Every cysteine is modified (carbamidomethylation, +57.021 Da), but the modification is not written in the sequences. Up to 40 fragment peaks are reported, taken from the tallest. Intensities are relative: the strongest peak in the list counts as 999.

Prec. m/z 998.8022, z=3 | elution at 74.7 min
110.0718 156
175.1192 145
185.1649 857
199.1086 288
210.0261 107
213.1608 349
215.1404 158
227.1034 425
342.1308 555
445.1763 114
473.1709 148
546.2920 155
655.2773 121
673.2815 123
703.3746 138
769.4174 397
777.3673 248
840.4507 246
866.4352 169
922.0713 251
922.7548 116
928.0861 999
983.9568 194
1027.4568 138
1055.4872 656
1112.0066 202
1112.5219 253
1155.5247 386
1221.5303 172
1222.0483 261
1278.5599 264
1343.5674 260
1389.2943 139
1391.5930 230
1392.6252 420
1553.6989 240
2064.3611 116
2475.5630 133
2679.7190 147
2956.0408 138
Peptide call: VIPEDMSLGSTSSHPISTCEYGGVVSER
Reliability: 90%
Modifications: only the fixed ones | Precursor mass error: +3.4 ppm | Explained intensity: 67% | Protein's organism: Marchantia polymorpha
Explained peaks:
mz,ion
110.0718,Imm-H
175.1192,y1
185.1649,a2
199.1086,PE-CO internal
213.1608,b2
227.1034,PE internal
342.1308,PED internal
473.1709,PEDM internal
673.2815,PEDMSL internal
703.3746,y7
777.3673,y14²⁺
866.4352,y8
928.0861,y26³⁺
1055.4872,y20²⁺
1112.0066,y21²⁺
1112.5219,b11-H2O
1155.5247,y10
1278.5599,y24²⁺
1343.5674,y12
1391.5930,y26²⁺
1553.6989,y14

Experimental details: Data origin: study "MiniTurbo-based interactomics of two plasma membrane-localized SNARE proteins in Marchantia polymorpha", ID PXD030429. The biological material was derived from Marchantia polymorpha. Cleavage enzyme: trypsin. Spectra were recorded on Q Exactive using HCD fragmentation.